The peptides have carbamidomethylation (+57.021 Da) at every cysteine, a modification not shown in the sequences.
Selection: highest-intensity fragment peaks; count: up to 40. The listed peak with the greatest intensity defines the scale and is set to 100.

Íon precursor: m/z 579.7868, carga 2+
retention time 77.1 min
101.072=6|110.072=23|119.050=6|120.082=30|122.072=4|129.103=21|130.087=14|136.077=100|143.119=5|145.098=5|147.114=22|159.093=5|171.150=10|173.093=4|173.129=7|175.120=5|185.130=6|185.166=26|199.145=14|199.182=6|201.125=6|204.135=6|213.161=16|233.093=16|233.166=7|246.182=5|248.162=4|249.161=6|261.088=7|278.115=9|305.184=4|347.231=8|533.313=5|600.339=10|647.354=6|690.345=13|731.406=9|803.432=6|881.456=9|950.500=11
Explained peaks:
| m/z | ion |
|---|---|
| 147.114 | y1 |
| 246.182 | y2 |
| 347.231 | y3 |
| 533.313 | y4 |
| 647.354 | y5 |
| 881.456 | y7 |
| 278.115 | b2 |
| 129.103 | y1-H2O |
| 130.087 | y1-NH3 |
| 261.088 | b2-NH3 |
| 173.129 | TV-CO internal |
| 201.125 | TV internal |
| 120.082 | Imm-F |
| 136.077 | Imm-Y |
| 159.093 | Imm-W |
Proposed sequence: YNSFNWTVK
P(correct): 99%
Molecular formula: C55H75N13O15
Theoretical neutral mass: 1157.5506 Da
Explained intensity: 52%
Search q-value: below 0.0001
Source protein: HIG1 domain-containing protein (CAALFM_C301540WA, Q5AJA1)
Location: 46-54
Protein's organism: Candida albicans
Observed mass: 1157.559 Da

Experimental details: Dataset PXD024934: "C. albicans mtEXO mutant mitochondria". The material is from Candida albicans. Sample details: material: isolated mitochondria; extract: FASP trypsin digest. Cleaved with trypsin. Acquisition: HCD on LTQ Orbitrap Elite.